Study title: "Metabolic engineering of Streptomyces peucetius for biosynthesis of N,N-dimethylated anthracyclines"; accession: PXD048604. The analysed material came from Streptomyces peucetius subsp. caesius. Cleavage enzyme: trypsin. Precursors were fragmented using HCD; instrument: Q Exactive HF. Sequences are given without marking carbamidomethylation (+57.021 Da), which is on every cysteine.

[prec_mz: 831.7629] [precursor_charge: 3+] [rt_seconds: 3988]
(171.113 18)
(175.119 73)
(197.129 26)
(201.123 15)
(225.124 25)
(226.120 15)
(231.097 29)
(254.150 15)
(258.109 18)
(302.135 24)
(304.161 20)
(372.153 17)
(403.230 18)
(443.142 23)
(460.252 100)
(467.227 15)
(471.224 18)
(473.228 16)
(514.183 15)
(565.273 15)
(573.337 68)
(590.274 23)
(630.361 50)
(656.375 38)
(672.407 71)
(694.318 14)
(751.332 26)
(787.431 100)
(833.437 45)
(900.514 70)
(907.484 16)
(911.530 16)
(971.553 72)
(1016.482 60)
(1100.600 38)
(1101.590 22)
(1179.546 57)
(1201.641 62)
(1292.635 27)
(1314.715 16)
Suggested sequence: VAHAGEEGPPAYITEALDVLGVER
How sure: 99%
Modified residues: none; Theoretical neutral mass: 2492.2547 Da; Precursor error: +4.9 ppm; Matched intensity: 72%; Cleavages seen: 18 of 23
Peak labels: b2 = 171.113; y1 = 175.119; internal-TE = 231.097; internal-AGE = 258.109; internal-TEA = 302.135; y2 = 304.161; y3 = 403.230; y4 = 460.252; b10(2+) = 473.228; b6 = 565.273; y5 = 573.337; b12(2+) = 590.274; y6 = 672.407; b7 = 694.318; b8 = 751.332; y7 = 787.431; y8 = 900.514; y9 = 971.553; b11 = 1016.482; y10 = 1100.600; b12 = 1179.546; y11 = 1201.641; b13 = 1292.635